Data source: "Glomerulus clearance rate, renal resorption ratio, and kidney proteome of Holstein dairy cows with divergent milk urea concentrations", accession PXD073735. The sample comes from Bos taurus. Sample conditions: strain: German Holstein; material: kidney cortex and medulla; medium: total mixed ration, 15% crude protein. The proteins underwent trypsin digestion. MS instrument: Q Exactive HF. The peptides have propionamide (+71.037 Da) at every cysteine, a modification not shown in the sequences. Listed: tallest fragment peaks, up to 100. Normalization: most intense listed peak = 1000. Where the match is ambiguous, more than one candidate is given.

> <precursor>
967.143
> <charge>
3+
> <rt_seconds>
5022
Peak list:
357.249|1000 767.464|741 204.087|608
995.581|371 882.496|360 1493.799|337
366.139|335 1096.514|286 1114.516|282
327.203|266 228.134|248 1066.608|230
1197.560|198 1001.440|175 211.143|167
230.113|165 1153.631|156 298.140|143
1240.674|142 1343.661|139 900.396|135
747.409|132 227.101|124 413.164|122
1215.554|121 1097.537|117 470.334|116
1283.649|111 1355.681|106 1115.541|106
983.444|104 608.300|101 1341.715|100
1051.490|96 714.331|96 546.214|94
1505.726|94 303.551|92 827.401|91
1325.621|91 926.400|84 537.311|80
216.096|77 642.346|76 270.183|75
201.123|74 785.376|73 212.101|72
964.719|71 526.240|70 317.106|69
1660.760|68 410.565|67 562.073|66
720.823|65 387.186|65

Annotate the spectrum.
[(357.249, "y3+"), (470.334, "y4+"), (767.464, "y7+"), (882.496, "y8+"), (995.581, "y9+"), (1066.608, "y10+"), (1153.631, "y11+"), (1240.674, "y12+"), (1355.681, "y13+"), (228.134, "b2+"), (714.331, "b5+"), (785.376, "b6+"), (900.396, "b7+"), (1001.440, "b8+"), (1114.516, "b9+"), (608.300, "b10++"), (1343.661, "b11+"), (1215.554, "b22++"), (327.203, "y6-NH3++"), (983.444, "b8-H2O+"), (1096.514, "b9-H2O+"), (1197.560, "b10-H2O+"), (1325.621, "b11-H2O+"), (211.143, "internal IP"), (212.101, "internal TQ-H2O"), (216.096, "internal QS"), (227.101, "internal PE"), (230.113, "internal TQ"), (298.140, "internal PEA"), (317.106, "internal SND"), (387.186, "internal SAID"), (413.164, "internal DPEA")]

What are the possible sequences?
INWHYADTITQSNDSSAIDPEAIPIK, 99%

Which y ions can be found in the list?
y3, y4, y7, y8, y9, y10, y11, y12 and y13.

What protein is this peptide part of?
Polyamine-transporting ATPase 13A3 (ATP13A3, E1BG26), residues 787 to 812.

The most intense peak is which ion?
Identity of m/z 357.249: y3+ - the last 3 residues (PIK), charge 1+.